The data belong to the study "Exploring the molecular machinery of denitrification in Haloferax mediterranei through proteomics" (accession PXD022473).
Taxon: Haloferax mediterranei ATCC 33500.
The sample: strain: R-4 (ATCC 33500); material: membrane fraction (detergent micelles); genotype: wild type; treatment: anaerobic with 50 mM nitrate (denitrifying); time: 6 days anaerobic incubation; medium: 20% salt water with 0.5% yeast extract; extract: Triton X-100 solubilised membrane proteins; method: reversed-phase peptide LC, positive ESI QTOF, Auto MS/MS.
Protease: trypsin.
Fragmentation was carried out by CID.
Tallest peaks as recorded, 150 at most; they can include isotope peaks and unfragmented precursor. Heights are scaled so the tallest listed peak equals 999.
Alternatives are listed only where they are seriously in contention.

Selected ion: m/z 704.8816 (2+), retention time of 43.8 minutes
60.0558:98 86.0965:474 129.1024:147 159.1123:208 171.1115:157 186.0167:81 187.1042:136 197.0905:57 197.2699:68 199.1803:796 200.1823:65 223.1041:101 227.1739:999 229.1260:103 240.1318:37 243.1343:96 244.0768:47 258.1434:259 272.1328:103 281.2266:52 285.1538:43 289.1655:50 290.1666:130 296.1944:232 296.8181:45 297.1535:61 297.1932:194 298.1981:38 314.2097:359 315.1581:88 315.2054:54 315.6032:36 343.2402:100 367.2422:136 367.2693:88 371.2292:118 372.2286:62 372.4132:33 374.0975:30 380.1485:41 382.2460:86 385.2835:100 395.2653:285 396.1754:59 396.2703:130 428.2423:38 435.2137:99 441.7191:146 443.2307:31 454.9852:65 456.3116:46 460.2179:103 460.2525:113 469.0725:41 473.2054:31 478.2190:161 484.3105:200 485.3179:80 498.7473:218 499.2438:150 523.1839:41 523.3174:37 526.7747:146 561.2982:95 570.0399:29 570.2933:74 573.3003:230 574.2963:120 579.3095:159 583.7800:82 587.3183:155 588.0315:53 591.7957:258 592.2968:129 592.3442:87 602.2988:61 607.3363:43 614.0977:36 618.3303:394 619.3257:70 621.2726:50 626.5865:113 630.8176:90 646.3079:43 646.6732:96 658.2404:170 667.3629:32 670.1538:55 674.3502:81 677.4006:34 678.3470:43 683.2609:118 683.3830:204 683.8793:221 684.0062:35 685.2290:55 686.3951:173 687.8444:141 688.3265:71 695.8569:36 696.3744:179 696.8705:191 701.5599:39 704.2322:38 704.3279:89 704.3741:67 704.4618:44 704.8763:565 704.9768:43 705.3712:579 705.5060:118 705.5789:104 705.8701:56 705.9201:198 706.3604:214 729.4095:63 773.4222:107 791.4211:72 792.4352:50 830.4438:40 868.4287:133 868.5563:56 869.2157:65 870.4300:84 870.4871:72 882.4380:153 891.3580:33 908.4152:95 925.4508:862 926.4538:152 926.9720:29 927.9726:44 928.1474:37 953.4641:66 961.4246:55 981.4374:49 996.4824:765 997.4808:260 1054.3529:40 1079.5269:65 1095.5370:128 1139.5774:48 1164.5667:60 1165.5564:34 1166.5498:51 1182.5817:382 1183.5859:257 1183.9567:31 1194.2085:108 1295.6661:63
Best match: IISVAGYSGTK(+43.01)NR, probability 0.85
Modifications: carbamylation on K11 | Elemental formula: C60H101N19O20 | Error: +1.1 ppm | Intensity explained: 53% | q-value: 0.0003 | Protein match: Large ribosomal subunit protein uL14 (rpl14P, I3R7P9) | Protein's organism: Haloferax mediterranei | Observed mass: 1407.749 Da
Ion assignments: 86.0965 = imm(L/I) | 171.1115 = int VA | 199.1803 = a2 | 200.1823 = a2 isotope | 227.1739 = b2 | 240.1318 = int SVA-H2O | 258.1434 = int SVA | 272.1328 = y2-NH3 | 289.1655 = y2 | 296.1944 = b3-H2O | 314.2097 = b3 | 371.2292 = int ISVA | 372.2286 = int ISVA isotope | 395.2653 = b4-H2O | 396.2703 = b4-H2O isotope | 443.2307 = y3-NH3 | 460.2525 = y3 | 484.3105 = b5 | 485.3179 = b5 isotope | 498.7473 = y9++ | 523.3174 = b6-H2O | 561.2982 = y4 | 591.7957 = y11++ | 592.2968 = y11++ isotope | 618.3303 = y5 | 686.3951 = b7-H2O | 688.3265 = y6-NH3 | 696.3744 = p-NH3++ | 696.8705 = p-NH3++ isotope | 704.8763 = p++ | 773.4222 = b8-H2O | 791.4211 = b8 | 830.4438 = b9-H2O | 868.4287 = y7 | 908.4152 = y8-NH3 | 925.4508 = y8 | 926.4538 = y8 isotope | 996.4824 = y9 | 997.4808 = y9 isotope | 1095.5370 = y10 | 1164.5667 = y11-H2O | 1182.5817 = y11 | 1183.5859 = y11 isotope | 1295.6661 = y12